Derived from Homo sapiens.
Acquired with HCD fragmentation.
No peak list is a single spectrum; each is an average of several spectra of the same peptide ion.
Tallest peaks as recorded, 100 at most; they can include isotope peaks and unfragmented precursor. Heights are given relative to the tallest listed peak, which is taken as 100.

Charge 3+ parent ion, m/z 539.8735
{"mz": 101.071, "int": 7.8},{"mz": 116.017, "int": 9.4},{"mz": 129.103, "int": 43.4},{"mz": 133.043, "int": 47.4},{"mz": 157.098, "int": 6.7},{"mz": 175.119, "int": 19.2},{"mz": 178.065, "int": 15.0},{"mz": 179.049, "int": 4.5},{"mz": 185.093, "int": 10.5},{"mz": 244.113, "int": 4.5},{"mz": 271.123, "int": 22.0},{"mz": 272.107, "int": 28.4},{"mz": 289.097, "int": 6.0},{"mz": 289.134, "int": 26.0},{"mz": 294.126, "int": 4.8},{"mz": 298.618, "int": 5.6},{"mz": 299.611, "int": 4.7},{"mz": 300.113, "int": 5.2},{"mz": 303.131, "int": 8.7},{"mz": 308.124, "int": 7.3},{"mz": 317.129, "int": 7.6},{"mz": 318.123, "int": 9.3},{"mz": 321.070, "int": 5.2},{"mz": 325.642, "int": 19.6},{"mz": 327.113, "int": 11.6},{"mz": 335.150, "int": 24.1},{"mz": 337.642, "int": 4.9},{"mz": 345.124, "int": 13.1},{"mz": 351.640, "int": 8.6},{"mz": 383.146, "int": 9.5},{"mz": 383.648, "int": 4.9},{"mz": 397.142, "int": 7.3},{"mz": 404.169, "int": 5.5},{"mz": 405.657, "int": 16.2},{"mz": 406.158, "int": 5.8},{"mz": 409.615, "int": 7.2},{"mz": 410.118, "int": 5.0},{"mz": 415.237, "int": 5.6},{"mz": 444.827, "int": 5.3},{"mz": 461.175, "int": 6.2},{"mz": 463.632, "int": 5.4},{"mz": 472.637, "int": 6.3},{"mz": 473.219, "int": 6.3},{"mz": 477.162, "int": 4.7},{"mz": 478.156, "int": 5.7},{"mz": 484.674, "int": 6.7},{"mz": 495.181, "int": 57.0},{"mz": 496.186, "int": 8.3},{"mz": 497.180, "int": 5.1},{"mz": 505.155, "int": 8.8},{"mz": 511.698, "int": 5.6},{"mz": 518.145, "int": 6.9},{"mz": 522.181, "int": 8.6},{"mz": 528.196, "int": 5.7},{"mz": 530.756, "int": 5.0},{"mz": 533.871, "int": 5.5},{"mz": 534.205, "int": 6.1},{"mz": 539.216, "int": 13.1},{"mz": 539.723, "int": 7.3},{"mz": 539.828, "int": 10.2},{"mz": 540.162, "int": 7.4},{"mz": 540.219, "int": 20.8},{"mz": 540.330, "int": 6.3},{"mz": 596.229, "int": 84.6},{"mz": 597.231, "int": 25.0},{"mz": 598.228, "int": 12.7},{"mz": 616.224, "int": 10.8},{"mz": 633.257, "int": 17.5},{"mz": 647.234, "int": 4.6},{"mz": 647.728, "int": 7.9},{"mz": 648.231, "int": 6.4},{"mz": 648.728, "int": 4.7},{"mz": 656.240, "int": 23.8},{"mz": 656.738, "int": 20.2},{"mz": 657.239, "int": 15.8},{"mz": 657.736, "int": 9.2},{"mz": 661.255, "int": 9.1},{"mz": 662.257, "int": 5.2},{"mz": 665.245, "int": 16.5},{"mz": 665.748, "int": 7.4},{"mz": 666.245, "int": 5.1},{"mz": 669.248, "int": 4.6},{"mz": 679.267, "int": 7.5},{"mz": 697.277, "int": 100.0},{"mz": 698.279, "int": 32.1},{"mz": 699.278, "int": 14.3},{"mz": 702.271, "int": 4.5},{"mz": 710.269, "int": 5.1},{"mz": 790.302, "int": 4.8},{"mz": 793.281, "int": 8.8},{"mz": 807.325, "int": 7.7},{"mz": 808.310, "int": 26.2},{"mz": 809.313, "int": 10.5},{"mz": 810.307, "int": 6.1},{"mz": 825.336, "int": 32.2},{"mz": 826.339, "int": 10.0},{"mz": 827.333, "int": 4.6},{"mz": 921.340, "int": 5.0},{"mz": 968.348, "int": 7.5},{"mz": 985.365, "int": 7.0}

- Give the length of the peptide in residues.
  Residues: 12.

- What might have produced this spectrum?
  * C[Carbamidomethyl]KPSC[Carbamidomethyl]C[Carbamidomethyl]QTTC[Carbamidomethyl]C[Carbamidomethyl]R | 95%

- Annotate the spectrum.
  imm Q at 101.07; a1 at 133.04; int. PS-CO at 157.10; y1 at 175.12; int. PS at 185.09; b2-H2O at 271.12; b2-NH3 at 272.11; int. C[Carbamidomethyl]Q at 289.10; b2 at 289.13; y4++ at 298.62; b5-H2O++ at 308.12; b5++ at 317.13; y2-NH3 at 318.12; int. C[Carbamidomethyl]C[Carbamidomethyl] at 321.07; int. PSC[Carbamidomethyl]-H2O at 327.11; y2 at 335.15; int. PSC[Carbamidomethyl] at 345.12; b6++ at 397.14; y6-H2O++ at 404.17; b7++ at 461.18; b4 at 473.22; y3-NH3 at 478.16; y7-NH3++ at 484.67; y3 at 495.18; y3 13C at 496.19; int. PSC[Carbamidomethyl]C[Carbamidomethyl] at 505.16; b8++ at 511.70; parent-H2O+++ at 533.87; parent-NH3+++ at 534.21; y4 at 596.23; y4 13C at 597.23; y4 13C2 at 598.23; b5-NH3 at 616.22; y10-H2O++ at 656.24; y10-H2O++ 13C at 656.74; y10-H2O++ 13C2 at 657.24; y10-H2O++ 13C3 at 657.74; y10++ at 665.25; y10++ 13C at 665.75; y10++ 13C2 at 666.25; y5-H2O at 679.27; y5 at 697.28; y5 13C at 698.28; y5 13C2 at 699.28; b6 at 793.28; y6-H2O at 807.33; y6-NH3 at 808.31; parent++ at 809.31; y6 at 825.34; y6 13C at 826.34; y6 13C2 at 827.33; b7 at 921.34; y7-NH3 at 968.35; y7 at 985.37

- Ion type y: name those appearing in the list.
  y1, y2, y3, y4, y5, y6, y7 and y10.

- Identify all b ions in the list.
  b2, b4, b5, b6, b7 and b8.